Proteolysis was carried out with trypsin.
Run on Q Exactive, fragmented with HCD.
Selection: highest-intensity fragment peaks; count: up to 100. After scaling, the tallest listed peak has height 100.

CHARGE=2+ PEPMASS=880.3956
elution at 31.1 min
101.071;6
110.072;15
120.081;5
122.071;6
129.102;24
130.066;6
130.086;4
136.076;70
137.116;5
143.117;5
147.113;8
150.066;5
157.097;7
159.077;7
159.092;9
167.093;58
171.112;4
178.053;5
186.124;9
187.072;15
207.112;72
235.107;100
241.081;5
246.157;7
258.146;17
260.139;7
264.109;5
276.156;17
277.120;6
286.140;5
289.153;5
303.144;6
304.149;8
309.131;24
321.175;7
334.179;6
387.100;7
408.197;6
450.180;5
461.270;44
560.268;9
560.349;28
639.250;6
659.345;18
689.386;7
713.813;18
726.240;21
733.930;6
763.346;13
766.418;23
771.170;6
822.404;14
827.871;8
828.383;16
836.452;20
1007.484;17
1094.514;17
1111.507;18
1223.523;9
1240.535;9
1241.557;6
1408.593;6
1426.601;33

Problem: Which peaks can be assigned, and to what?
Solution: 147.113 (y1 +K); 276.156 (y2 +E); 461.270 (y4 +GK); 560.349 (y5 +V); 689.386 (y6 +E); 836.452 (y7 +F); 1111.507 (y9 +C(+57.02)D); 1240.535 (y10 +E); 1426.601 (y12 +GE); 713.813 (y12^2); 763.346 (y13^2 +V); 235.107 (b2 +YA); 334.179 (b3 +V); 129.102 (y1-H2O); 130.086 (y1-NH3); 258.146 (y2-H2O); 1223.523 (y10-NH3); 1408.593 (y12-H2O); 207.112 (a2); 143.117 (internal AV-CO); 157.097 (internal VG); 159.077 (internal GE-CO); 171.112 (internal AV); 186.124 (internal GK); 187.072 (internal GE); 277.120 (internal FE); 286.140 (internal VGE); 120.081 (immonium F); 136.076 (immonium Y)

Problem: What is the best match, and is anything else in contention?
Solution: YAVGEEC(+57.02)DFEVGKEK
How sure: high

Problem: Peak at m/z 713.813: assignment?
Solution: The annotation at m/z 713.813 is y12^2, which stands for the last 12 residues (GEECDFEVGKEK), charge 2+.

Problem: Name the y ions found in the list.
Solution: y1, y2, y4, y5, y6, y7, y9, y10, y12 and y13.

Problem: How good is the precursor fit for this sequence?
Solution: m/z calculated: 880.3958. Resulting error: -0.2 ppm.